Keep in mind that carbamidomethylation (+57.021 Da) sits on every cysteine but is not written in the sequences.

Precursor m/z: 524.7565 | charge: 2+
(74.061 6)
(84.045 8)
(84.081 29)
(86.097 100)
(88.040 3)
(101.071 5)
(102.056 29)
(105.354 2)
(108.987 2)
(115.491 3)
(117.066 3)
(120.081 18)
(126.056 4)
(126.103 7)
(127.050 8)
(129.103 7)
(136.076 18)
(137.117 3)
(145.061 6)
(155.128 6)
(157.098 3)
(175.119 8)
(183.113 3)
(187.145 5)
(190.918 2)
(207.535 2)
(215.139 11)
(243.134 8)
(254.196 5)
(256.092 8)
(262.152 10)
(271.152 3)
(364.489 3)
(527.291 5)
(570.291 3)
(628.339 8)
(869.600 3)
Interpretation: GSEFTASDVK[Label:13C(6)15N(2)]
Confidence: 99%
Other contenders: none found
Mods: a heavy SILAC label on K10
Calculated mass: 1047.4964 Da
Error: +1.9 ppm
Intensity explained: 32%
Bond coverage: 5 of 9
Order not fixed by the main ion series: G1-S2, E3-F4, A6-D8
Identified fragments: y(1) = 155.13, y(2) = 254.20, y(5) = 527.29, y(6) = 628.34, b(2) = 145.06, y(1)-H2O = 137.12, b(2)-H2O = 127.05, b(3)-H2O = 256.09, a(2) = 117.07, imm. T = 74.06, imm. E-H2O = 84.05, imm. D = 88.04, imm. E = 102.06, imm. F = 120.08

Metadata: The digesting enzyme was trypsin. The instrument used was Q Exactive Plus. Where isotope peaks gave a fragment's charge, it was converted to its singly charged m/z.